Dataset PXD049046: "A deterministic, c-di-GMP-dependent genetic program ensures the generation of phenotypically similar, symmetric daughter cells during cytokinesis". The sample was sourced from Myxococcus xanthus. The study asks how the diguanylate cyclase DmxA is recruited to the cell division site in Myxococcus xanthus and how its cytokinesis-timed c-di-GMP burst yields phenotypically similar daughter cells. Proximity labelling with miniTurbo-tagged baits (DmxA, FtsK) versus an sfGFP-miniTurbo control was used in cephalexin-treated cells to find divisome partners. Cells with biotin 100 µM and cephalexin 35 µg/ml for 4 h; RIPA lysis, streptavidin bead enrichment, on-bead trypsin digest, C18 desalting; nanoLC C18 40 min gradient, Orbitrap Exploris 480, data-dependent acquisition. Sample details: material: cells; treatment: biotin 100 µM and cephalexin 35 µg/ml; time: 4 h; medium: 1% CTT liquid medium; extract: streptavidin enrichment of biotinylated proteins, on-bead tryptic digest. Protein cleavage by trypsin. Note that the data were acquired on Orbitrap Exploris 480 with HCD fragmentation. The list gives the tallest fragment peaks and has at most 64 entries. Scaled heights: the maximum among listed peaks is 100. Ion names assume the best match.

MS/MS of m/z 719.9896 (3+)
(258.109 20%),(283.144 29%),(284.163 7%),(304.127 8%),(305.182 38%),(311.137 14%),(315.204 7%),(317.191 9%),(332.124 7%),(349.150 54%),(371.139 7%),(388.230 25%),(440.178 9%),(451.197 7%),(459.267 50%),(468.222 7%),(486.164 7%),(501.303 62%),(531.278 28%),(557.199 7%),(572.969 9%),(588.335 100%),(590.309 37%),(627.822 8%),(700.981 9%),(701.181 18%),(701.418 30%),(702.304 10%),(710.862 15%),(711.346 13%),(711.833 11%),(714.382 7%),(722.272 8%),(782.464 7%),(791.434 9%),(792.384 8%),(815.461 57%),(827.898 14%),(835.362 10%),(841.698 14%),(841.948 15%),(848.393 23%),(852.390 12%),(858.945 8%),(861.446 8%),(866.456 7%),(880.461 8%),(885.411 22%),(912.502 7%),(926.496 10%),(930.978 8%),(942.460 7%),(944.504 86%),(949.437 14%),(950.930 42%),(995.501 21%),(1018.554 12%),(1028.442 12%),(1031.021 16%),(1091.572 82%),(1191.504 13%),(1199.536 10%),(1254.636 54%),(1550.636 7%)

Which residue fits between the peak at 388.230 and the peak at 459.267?
For a gap of 71.037, the match is alanine (A), with residue mass 71.037.

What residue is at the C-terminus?
R, arginine.

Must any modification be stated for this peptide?
Yes. To report: deamidation on N8.

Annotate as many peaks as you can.
b_2 (258.11), y_3 (317.19), b_3-H2O (371.14), y_4 (388.23), y_5 (459.27), b_4-H2O (486.16), b_5-H2O (557.20), y_6 (590.31), y_14 2+ (792.38), y_15 2+ (827.90), y_8 (848.39), y_16 2+ (885.41), y_9 (949.44), y_17 2+ (950.93), b_9-H2O (1028.44), b_10-H2O (1191.50), y_11 (1199.54), b_13-H2O (1550.64)

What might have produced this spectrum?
{"EQMDALRN(+0.98)SYTEEMAAAAR": "strong"}